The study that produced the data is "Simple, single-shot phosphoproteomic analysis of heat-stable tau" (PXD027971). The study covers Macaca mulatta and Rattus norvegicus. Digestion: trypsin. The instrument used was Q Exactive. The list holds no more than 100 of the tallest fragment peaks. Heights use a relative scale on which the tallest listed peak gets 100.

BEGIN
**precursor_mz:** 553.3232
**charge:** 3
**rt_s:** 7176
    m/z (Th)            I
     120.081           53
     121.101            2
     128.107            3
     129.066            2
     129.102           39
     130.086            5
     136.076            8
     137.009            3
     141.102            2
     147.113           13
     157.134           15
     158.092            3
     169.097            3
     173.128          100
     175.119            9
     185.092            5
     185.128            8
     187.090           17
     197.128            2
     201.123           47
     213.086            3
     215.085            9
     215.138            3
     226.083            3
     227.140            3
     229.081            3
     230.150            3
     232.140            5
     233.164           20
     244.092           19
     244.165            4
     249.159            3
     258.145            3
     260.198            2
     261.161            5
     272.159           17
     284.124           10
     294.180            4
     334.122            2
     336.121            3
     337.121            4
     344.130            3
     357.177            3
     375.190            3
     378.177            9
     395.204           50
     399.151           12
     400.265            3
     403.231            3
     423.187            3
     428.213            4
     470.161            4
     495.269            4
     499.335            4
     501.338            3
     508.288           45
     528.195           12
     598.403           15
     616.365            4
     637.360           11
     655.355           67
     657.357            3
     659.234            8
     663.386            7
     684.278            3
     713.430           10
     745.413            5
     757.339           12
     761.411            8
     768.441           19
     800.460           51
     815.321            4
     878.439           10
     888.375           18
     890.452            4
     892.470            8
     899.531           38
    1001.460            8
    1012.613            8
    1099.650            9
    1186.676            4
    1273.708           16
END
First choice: SLAISSSLVSDVVRPK 99%
Molecular formula: C72H128N20O24; Precursor mass error: +4.1 ppm; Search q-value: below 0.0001; Order not fixed by the main ion series: S1-L2
What each peak is: 173.128: a2, 800.460: y7, 201.123: b2, 129.102: y1-H2O, 899.531: y8, 272.159: b3, 1273.708: y12, 598.403: y5, 147.113: y1, 637.360: y12 2+, 713.430: y6, 1099.650: y10, 1012.613: y9, 130.086: y1-NH3, 499.335: y4, 1186.676: y11, 244.165: y2, 400.265: y3, 375.190: internal ISSS, 227.140: y2-NH3
Likely also present: TKPADDEMLFIYGR/3 at m/z 552.61, with 175.119: y1, 230.150: b2, 232.140: y2, 395.204: y3, 508.288: y4, 655.355: y5, 757.339: b7, 768.441: y6, 888.375: b8, 1001.460: b9